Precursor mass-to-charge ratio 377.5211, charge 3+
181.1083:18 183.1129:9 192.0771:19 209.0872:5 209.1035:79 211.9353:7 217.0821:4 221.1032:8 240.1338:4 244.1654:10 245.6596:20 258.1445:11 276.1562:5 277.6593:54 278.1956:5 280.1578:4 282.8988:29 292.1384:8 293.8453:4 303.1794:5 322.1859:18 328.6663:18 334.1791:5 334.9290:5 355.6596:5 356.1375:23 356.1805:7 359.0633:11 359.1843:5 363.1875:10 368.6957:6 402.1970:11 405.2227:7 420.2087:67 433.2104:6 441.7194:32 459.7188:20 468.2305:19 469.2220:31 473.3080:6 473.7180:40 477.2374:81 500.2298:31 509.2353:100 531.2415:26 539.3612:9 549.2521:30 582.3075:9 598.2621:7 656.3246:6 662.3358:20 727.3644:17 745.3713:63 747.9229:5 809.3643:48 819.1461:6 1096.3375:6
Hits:
* IAHM(ox)LEGSEK (99%)
Chemical formula: C47H79N13O17S | Calculated mass: 1129.5438 Da | Precursor error: -2.0 ppm | Intensity explained: 69% | Cleavages seen: 8 of 9 | Source protein: PI-PLC X domain-containing protein 1 (PLCXD1, Q9NUJ7) | Protein positions: 107-116 | Precursor neutral mass: 1129.541 Da | Residues the ladder does not order: E9-K10
Ions assigned:
509.2353 → y9++
477.2374 → y9-CH4SO++
209.1035 → internal AH
420.2087 → y4
745.3713 → y7-CH4SO
809.3643 → y7
473.7180 → y8++
441.7194 → y8-CH4SO++
469.2220 → b4
500.2298 → y9-H2O++
549.2521 → y5
531.2415 → y5-H2O
356.1375 → internal AHM(ox)
662.3358 → y6
181.1083 → internal AH-CO
322.1859 → b3
402.1970 → y4-H2O
258.1445 → y2-H2O
363.1875 → y3
582.3075 → b5
356.1805 → b6++
405.2227 → b4-CH4SO
276.1562 → y2
217.0821 → internal SE

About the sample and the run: The sample was sourced from Homo sapiens. Conditions of this sample: material: exosomes (extracellular vesicles) from AML blasts; clinical group: acute myeloid leukemia; method: LC-MS/MS, Q Exactive. Protease used: trypsin. The technique used to fragment the peptides was HCD.